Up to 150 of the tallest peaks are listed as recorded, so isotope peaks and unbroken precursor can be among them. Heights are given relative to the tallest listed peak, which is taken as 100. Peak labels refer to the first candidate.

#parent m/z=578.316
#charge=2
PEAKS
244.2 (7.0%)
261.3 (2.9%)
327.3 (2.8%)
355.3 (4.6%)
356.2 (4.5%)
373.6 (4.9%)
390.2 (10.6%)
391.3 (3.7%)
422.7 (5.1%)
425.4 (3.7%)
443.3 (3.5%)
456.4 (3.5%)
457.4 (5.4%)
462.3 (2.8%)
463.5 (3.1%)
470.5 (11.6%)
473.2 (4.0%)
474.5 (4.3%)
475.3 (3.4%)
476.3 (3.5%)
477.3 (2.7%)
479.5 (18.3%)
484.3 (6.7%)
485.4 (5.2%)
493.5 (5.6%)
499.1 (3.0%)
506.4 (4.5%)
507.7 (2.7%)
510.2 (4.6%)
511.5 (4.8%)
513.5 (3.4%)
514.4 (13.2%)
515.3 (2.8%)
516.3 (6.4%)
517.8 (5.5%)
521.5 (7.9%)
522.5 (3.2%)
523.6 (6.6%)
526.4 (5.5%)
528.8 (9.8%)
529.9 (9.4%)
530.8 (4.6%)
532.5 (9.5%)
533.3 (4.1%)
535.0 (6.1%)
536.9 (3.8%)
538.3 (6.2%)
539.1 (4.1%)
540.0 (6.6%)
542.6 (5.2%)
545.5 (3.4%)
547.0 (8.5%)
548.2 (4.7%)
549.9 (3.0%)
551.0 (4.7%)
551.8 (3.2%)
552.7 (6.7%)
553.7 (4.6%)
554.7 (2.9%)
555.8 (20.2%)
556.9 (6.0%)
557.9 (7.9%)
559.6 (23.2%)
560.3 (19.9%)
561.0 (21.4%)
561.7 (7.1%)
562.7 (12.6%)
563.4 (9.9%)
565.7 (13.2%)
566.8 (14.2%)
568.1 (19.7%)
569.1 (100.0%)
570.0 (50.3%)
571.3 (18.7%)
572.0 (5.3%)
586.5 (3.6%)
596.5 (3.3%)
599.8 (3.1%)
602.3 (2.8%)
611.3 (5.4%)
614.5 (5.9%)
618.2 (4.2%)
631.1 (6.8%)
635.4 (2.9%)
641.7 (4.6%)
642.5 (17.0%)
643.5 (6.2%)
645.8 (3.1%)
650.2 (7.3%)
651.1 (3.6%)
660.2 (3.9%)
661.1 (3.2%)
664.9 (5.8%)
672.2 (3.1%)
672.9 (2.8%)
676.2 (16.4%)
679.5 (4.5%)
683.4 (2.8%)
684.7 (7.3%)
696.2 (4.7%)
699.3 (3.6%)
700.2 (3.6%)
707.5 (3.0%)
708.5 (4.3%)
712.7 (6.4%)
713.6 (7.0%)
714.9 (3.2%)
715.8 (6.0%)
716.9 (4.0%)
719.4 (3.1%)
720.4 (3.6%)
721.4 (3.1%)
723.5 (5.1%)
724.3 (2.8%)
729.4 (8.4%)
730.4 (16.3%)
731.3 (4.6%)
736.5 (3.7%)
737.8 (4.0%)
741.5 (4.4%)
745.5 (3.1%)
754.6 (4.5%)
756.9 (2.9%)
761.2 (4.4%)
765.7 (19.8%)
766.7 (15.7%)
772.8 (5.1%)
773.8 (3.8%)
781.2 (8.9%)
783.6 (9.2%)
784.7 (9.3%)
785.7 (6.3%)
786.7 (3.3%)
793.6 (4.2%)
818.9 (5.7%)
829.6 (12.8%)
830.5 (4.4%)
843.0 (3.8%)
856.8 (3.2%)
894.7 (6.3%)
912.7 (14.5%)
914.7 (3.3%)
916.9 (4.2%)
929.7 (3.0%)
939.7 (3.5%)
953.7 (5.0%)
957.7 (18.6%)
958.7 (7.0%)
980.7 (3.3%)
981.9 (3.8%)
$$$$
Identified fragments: 569.1 -> precursor-H2O++, 765.7 -> b7-H2O, 957.7 -> y8, 479.5 -> y8++, 730.4 -> y6, 912.7 -> b8, 829.6 -> y7, 783.6 -> b7, 958.7 -> y8 M+1, 731.3 -> y6 M+1, 830.5 -> y7 M+1, 327.3 -> b3
Likeliest peptide: VVQVEEVEPK - confident, 99%
Monoisotopic mass: 1154.6183 Da
Intensity explained: 21%
Backbone bonds with an ion: 5 of 9
Measured neutral mass: 1154.617 Da

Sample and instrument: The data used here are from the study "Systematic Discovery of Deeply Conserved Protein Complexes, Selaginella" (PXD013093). Biological source: Selaginella moellendorffii. Co-fractionation mass spectrometry of a native protein extract from the spike moss Selaginella moellendorffii to discover conserved protein complexes. One extract from green tissue was separated by size exclusion chromatography and by a triple-column ion exchange series, and each fraction was analysed by LC-MS/MS. Recorded for this sample: run type: fraction series; material: green tissue; extract: native protein extract, size exclusion chromatography; fraction: SEC fraction 12. Cleaved with trypsin. Spectra from Orbitrap Fusion Lumos. Low-resolution MS/MS; allow 0.5 m/z on fragment masses.